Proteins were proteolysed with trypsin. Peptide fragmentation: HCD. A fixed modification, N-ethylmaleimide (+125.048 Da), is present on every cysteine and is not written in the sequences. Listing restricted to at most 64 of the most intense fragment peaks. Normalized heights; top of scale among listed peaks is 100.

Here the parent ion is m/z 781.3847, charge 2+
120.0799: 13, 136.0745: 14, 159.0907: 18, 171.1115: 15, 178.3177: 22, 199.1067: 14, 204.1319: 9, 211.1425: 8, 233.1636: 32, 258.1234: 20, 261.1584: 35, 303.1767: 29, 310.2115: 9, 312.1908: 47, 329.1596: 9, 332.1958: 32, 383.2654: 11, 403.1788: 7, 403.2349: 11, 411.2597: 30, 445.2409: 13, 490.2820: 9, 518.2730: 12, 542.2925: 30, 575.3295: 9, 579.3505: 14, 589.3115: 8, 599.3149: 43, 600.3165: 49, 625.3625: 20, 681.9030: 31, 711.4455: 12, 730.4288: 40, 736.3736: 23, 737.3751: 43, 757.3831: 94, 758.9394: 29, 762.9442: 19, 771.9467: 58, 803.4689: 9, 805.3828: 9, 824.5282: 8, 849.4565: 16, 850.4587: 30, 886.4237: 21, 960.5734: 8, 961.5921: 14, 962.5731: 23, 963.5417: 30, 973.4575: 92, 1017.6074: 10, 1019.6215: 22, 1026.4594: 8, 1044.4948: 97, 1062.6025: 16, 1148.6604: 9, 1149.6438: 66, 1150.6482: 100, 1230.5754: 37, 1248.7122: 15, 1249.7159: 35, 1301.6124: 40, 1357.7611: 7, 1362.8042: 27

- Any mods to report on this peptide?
  No, none.

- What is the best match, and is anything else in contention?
  FLAWASEPELDQR 0.99

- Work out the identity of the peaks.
  303.1767: y_2
757.3831: y_6
886.4237: y_7
973.4575: y_8
1044.4948: y_9
1230.5754: y_10
1301.6124: y_11
261.1584: b_2
332.1958: b_3
518.2730: b_4
589.3115: b_5
805.3828: b_7
233.1636: a_2
490.2820: a_4
329.1596: internal AWA
120.0799: immonium F
159.0907: immonium W

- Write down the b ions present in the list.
  b2, b3, b4, b5 and b7.

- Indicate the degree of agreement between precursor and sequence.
  Theoretical m/z = 781.3859, thus error = -1.5 ppm.

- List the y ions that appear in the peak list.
  y2, y6, y7, y8, y9, y10 and y11.

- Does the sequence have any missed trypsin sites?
  No.